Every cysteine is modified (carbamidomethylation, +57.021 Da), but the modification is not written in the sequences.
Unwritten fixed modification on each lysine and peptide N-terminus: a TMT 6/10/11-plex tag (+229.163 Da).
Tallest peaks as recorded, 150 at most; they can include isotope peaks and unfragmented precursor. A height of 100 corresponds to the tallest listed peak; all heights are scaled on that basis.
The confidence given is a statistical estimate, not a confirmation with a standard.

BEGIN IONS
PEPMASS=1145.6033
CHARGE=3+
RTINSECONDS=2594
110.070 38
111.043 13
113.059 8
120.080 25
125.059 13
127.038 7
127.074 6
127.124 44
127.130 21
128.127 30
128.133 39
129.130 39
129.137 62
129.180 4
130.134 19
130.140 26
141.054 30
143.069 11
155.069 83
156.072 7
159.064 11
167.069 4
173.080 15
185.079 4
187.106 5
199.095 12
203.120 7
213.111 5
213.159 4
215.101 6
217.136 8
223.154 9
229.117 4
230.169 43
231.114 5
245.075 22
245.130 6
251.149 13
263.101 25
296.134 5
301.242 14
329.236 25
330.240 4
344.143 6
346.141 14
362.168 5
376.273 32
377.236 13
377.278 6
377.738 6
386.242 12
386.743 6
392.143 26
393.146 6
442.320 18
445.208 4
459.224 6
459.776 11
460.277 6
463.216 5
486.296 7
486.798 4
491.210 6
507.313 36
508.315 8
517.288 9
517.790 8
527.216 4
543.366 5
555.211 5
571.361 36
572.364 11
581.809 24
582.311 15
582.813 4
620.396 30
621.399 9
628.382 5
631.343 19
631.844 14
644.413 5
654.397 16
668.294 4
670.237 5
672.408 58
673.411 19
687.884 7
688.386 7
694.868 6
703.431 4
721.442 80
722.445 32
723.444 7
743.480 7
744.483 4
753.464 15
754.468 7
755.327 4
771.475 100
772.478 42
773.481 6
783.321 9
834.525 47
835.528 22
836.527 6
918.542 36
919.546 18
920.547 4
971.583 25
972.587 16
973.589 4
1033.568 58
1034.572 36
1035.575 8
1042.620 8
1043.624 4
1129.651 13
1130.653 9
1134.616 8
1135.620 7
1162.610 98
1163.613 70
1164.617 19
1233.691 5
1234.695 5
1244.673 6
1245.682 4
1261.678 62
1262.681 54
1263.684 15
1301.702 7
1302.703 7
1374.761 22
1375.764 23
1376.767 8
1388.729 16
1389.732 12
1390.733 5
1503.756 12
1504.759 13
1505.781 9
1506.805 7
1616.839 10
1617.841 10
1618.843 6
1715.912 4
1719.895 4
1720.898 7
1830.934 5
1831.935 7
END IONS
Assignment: VLETVFDEVIMVDVLDSGDSAHLTLMK
Conf.: 99%
Mods: only the fixed ones
Calculated mass: 3433.8130 Da
Error: -7.3 ppm
Cleavages seen: 25 of 26
Precursor neutral mass: 3433.788 Da
Assignments: y_1 at 376.273 | y_2 at 507.313 | y_3 at 620.396 | y_4 at 721.442 | y_5 at 834.525 | y_6 at 971.583 | y_6++ at 486.296 | y_7 at 1042.620 | y_8 at 1129.651 | y_9 at 1244.673 | y_10 at 1301.702 | y_11 at 1388.729 | y_11++ at 694.868 | y_12 at 1503.756 | y_13 at 1616.839 | y_14 at 1715.912 | y_15 at 1830.934 | b_1 at 329.236 | b_2 at 442.320 | b_3 at 571.361 | b_4 at 672.408 | b_5 at 771.475 | b_6 at 918.542 | b_7 at 1033.568 | b_8 at 1162.610 | b_9 at 1261.678 | b_10 at 1374.761 | b_13 at 1719.895 | y_4-H2O at 703.431 | b_4-H2O at 654.397 | b_5-H2O at 753.464 | a_1 at 301.242 | a_3 at 543.366 | a_4 at 644.413 | a_5 at 743.480 | a_8 at 1134.616 | a_9 at 1233.691 | internal VD-CO at 187.106 | internal MV-CO at 203.120 | internal VI at 213.159 | internal VD at 215.101 | internal IM-CO at 217.136 | internal HL-CO at 223.154 | internal EV at 229.117 | internal MV at 231.114 | internal DE at 245.075 | internal IM at 245.130 | internal HL at 251.149 | internal FD at 263.101 | internal SAH at 296.134 | internal DEV at 344.143 | internal MVD at 346.141 | internal VFD at 362.168 | internal FDE at 392.143 | internal MVDV at 445.208 | internal IMVD at 459.224 | internal TVFD at 463.216 | internal VFDE at 491.210 | Imm-H at 110.070 | Imm-F at 120.080 | cleaved tag at 230.169 | reporter at 127.124 | reporter at 127.130 | reporter at 128.127 | reporter at 128.133 | reporter at 129.130 | reporter at 129.137 | reporter at 130.134 | reporter at 130.140 | b_1 isotope at 330.240 | y_1 isotope at 377.278 | internal FDE isotope at 393.146 | y_6++ isotope at 486.798 | y_2 isotope at 508.315 | b_3 isotope at 572.364 | y_3 isotope at 621.399 | b_4 isotope at 673.411 | y_4 isotope at 722.445 | y_4 2nd isotope at 723.444 | a_5 isotope at 744.483 | b_5-H2O isotope at 754.468 | b_5 isotope at 772.478 | b_5 2nd isotope at 773.481 | y_5 isotope at 835.528 | y_5 2nd isotope at 836.527 | b_6 isotope at 919.546 | b_6 2nd isotope at 920.547 | y_6 isotope at 972.587 | y_6 2nd isotope at 973.589 | b_7 isotope at 1034.572 | b_7 2nd isotope at 1035.575 | y_7 isotope at 1043.624 | y_8 isotope at 1130.653 | a_8 isotope at 1135.620 | b_8 isotope at 1163.613 | b_8 2nd isotope at 1164.617 | a_9 isotope at 1234.695 | y_9 isotope at 1245.682 | b_9 isotope at 1262.681 | b_9 2nd isotope at 1263.684 | y_10 isotope at 1302.703 | b_10 isotope at 1375.764 | b_10 2nd isotope at 1376.767 | y_11 isotope at 1389.732 | y_11 2nd isotope at 1390.733 | y_12 isotope at 1504.759 | y_13 isotope at 1617.841 | y_13 2nd isotope at 1618.843 | b_13 isotope at 1720.898 | y_15 isotope at 1831.935

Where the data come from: Proteolytic enzyme: trypsin. These are HCD spectra.